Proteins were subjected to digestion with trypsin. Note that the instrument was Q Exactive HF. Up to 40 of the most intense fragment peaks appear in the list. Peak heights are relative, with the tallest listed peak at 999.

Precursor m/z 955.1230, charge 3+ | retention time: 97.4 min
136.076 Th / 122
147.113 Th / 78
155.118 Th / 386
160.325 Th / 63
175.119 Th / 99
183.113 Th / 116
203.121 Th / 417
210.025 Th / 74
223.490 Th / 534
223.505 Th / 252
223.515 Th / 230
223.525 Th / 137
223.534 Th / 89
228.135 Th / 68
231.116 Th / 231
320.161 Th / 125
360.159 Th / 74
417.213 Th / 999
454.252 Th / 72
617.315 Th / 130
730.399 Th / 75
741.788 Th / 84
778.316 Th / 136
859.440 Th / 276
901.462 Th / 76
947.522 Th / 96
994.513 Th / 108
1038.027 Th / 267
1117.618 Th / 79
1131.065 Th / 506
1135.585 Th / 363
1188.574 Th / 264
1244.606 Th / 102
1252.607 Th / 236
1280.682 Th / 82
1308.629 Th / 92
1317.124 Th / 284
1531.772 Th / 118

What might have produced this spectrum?
VMEQDWSWNRPALDYLELYHAAR
Reliability: almost certain

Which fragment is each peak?
y_18^2: 1131.065
a_2: 203.121
y_9: 1135.585
y_21^2: 1317.124
y_7: 859.440
y_17^2: 1038.027
y_19^2: 1188.574
y_20^2: 1252.607
b_2: 231.116
y_5: 617.315
imm Y: 136.076
y_16^2: 994.513
y_1: 175.119
y_15^2: 901.462
y_6: 730.399
b_3: 360.159
y_4: 454.252

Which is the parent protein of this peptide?
starch synthase (KK1_017328, A0A151T6W8), residues 1054 to 1076.

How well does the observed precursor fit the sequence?
Computed m/z 955.1255, giving -2.7 ppm error.

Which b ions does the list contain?
b2 and b3.